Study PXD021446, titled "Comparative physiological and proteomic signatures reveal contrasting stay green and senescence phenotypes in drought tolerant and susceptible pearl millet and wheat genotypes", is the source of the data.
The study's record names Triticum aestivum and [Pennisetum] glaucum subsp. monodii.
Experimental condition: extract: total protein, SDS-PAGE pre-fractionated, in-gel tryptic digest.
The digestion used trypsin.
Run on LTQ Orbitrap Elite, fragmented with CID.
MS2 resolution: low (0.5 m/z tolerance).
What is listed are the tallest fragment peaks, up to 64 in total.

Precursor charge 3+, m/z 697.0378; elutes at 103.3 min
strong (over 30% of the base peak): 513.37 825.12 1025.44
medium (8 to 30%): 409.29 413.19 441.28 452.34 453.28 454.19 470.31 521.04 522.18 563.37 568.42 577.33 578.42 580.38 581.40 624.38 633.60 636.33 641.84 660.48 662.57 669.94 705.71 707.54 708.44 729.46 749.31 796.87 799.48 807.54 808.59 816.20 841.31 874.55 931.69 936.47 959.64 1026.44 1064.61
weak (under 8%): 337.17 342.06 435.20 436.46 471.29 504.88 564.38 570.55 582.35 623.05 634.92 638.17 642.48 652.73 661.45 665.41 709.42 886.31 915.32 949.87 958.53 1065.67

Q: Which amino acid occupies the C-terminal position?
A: That is arginine (R).

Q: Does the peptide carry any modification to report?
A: The answer is no.

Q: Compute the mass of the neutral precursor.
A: Evaluating 3 × (m/z − 1.00728) gives 2088.092 Da.

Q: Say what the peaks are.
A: 342.06 is b3; 409.29 is y3; 441.28 is b4; 470.31 is a5; 513.37 is y8^2; 522.18 is y4; 577.33 is y9^2 or b6-H2O; 581.40 is b11^2; 636.33 is y5; 641.84 is y10^2; 796.87 is y13^2; 799.48 is y6; 807.54 is b8; 808.59 is b8+i; 825.12 is y14^2; 841.31 is b15^2; 874.55 is y15^2; 936.47 is b9; 1025.44 is y8; 1026.44 is y8+i; 1064.61 is b10; 1065.67 is b10+i

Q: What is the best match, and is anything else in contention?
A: LDLVGPIVEQPEYNLFSR
Confidence: near certain, 99%

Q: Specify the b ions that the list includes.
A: b3, b4, b8, b9, b10, b11 and b15.

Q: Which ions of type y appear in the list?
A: y3, y4, y5, y6, y8, y10, y13, y14 and y15.

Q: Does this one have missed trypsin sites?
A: There are none.